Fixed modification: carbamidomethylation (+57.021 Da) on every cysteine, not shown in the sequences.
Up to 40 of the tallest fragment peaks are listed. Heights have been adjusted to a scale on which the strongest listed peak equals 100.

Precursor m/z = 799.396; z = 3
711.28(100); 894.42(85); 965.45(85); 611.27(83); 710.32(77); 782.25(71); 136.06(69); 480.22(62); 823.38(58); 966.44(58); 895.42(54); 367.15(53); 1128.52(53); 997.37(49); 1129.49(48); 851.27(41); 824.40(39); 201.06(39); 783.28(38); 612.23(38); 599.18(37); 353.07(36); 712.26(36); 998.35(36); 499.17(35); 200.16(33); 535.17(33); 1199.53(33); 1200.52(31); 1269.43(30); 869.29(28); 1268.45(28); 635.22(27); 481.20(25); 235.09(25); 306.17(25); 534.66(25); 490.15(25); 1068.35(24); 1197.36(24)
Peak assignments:
y3 367.15
y4 480.22
y5 611.27
y5^2+ 306.17
y6 710.32
y7 823.38
y8 894.42
y9 965.45
y10 1128.52
y11 1199.53
b4 353.07
b8 711.28
b9 782.25
b10 869.29
b11 997.37
b11^2+ 499.17
b12 1068.35
b12^2+ 535.17
b13 1197.36
b13^2+ 599.18
b14 1268.45
b14^2+ 635.22
b10-H2O 851.27
b6-NH3 or b11-H2O^2+ 490.15
imm. Y 136.06
y4 iso1 481.20
y5 iso1 612.23
b8 iso1 712.26
b9 iso1 783.28
y7 iso1 824.40
y8 iso1 895.42
y9 iso1 966.44
b11 iso1 998.35
y11 iso1 1200.52
Candidate sequences:
1. ASGHPGGFASQAEAYAALVMLGYK: almost certain
Elemental formula: C108H162N28O32S
Monoisotopic mass: 2395.1631 Da
Backbone bonds with an ion: 15 of 23
Protein's organism: Trichodesmium erythraeum

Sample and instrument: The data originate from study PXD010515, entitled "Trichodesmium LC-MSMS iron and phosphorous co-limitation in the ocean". Taxon: Trichodesmium erythraeum IMS101. Sample details: strain: IMS101. Protease for the digest: trypsin. The mass spectrometer was Orbitrap Fusion. Fragments were measured at unit resolution, so match them within 0.5 m/z.